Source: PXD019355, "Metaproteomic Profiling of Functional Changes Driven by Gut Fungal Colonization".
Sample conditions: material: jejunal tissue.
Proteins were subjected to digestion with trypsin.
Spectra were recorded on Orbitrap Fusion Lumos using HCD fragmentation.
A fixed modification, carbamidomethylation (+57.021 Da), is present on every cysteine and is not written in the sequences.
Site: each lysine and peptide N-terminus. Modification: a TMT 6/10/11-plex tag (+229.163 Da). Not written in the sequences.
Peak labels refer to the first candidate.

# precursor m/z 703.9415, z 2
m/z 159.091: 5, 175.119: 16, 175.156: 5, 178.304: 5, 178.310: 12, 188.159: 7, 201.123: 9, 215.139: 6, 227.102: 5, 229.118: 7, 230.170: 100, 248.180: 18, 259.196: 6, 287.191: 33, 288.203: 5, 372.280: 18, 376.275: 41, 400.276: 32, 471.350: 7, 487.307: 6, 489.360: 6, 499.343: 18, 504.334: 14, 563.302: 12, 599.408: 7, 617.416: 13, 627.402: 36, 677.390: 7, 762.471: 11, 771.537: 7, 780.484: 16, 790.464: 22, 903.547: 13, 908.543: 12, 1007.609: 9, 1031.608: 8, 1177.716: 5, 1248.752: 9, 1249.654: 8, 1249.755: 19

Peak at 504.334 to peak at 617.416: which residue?
Spacing 113.082 -> leucine or isoleucine (L/I), residue mass 113.084.

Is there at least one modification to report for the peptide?
The answer is no.

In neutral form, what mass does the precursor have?
1405.868 Da; that is (m/z − 1.00728) times 2.

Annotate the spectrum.
mz,ion
376.275,y1 +K
504.334,y2 +Q
617.416,y3 +L
780.484,y4 +Y
908.543,y5 +Q
1007.609,y6 +V
287.191,b1 +G
400.276,b2 +I
499.343,b3 +V
627.402,b4 +Q
790.464,b5 +Y
903.547,b6 +L
1031.608,b7 +Q
487.307,y2-NH3
599.408,y3-H2O
762.471,y4-H2O
259.196,a1
372.280,a2
471.350,a3
230.170,tag ion

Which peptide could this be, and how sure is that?
GIVQYLQK
Estimated confidence: 0.99

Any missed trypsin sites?
None present.

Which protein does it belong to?
Endoplasmic reticulum aminopeptidase 1 (Erap1, Q9EQH2), residues 449 to 456; it is shared, with other genes numbering 1.